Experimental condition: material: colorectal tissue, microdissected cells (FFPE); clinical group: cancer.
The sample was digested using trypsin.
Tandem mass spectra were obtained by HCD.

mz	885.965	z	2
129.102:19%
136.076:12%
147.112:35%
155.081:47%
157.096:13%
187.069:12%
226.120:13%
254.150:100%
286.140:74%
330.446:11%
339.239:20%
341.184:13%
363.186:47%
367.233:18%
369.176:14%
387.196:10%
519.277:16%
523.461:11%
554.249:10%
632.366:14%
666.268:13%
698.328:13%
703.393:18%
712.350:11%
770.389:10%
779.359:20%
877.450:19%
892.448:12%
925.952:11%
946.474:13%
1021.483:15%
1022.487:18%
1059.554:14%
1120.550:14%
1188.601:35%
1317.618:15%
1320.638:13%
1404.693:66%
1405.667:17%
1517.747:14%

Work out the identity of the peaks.
y1-H2O = 129.102 | y1 = 147.112 | b2 = 155.081 | int(GV) = 157.096 | int(DA) = 187.069 | b3 = 254.150 | a4 = 339.239 | y3 = 363.186 | b4 = 367.233 | y5 = 519.277 | y6 = 632.366 | y7 = 703.393 | b7 = 712.350 | precursor-NH3++ = 877.450 | y9 = 946.474 | y10 = 1059.554 | y11 = 1188.601 | y13 = 1404.693 | y14 = 1517.747

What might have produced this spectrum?
#1 PGVISEELQDALGVTDK 99%